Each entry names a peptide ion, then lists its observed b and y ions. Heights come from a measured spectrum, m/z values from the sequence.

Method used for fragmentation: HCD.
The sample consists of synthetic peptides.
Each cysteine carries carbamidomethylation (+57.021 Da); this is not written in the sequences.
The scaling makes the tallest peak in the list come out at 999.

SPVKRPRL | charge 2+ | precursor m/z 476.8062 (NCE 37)
185.092 (999) [b2]
385.256 (695) [y3]
411.259 (493) [b7++]
412.255 (519) [b4]
433.290 (581) [y7++]

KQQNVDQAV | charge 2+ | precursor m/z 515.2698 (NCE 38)
118.086 (999) [y1]
189.123 (756) [y2]
257.161 (167) [b2]
385.219 (405) [b3]
499.262 (456) [b4]
598.331 (600) [b5]
713.358 (764) [b6]
841.416 (400) [b7]

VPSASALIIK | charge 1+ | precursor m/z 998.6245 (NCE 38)
147.113 (352) [y1]
197.128 (248) [b2]
260.197 (493) [y2]
284.160 (244) [b3]
355.198 (290) [b4]
373.281 (181) [y3]
442.230 (222) [b5]
486.365 (153) [y4]
513.267 (999) [b6]
557.402 (77) [y5]
626.351 (781) [b7]
739.435 (131) [b8]
899.556 (80) [y9]

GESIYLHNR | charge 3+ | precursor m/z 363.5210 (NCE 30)
175.119 (193) [y1]
187.071 (235) [b2]
213.614 (323) [y3++]
270.156 (158) [y4++]
289.162 (243) [y2]
351.688 (381) [y5++]
408.230 (67) [y6++]
426.221 (817) [y3]
451.746 (37) [y7++]
539.305 (635) [y4]
702.368 (999) [y5]
815.452 (10) [y6]

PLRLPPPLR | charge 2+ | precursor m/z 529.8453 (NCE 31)
175.119 (999) [y1]
211.144 (171) [b2]
288.203 (27) [y2]
289.195 (135) [b5++]
337.721 (374) [b6++]
367.245 (375) [b3]
385.256 (33) [y3]
386.247 (171) [b7++]
424.777 (120) [y7++]
480.329 (198) [b4]
481.319 (52) [y8++]
482.309 (35) [y4]
577.382 (43) [b5]
579.361 (733) [y5]
674.435 (95) [b6]
692.445 (500) [y6]
884.572 (472) [b8]

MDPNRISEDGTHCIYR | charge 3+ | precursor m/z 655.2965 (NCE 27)
175.119 (269) [y1]
247.075 (184) [b2]
374.682 (407) [y5++]
425.205 (127) [y6++]
451.266 (108) [y3]
453.716 (827) [y7++]
511.230 (99) [y8++]
611.297 (376) [y4]
619.267 (129) [y10++]
677.296 (133) [b12++]
748.356 (178) [y5]
757.312 (111) [b13++]
859.407 (999) [y14++]
916.921 (162) [y15++]
1058.457 (296) [b9]
1216.526 (142) [b11]

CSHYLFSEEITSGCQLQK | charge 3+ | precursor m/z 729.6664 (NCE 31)
147.113 (389) [y1]
275.171 (152) [y2]
385.129 (152) [b3]
388.255 (171) [y3]
512.713 (45) [b8++]
548.192 (254) [b4]
577.235 (124) [b9++]
661.276 (250) [b5]
676.345 (149) [y5]
684.300 (70) [b11++]
733.366 (575) [y6]
808.345 (379) [b6]
820.398 (699) [y7]
820.403 (699) [y14++]
895.377 (170) [b7]
921.446 (999) [y8]
1024.419 (232) [b8]
1034.530 (187) [y9]
1153.462 (678) [b9]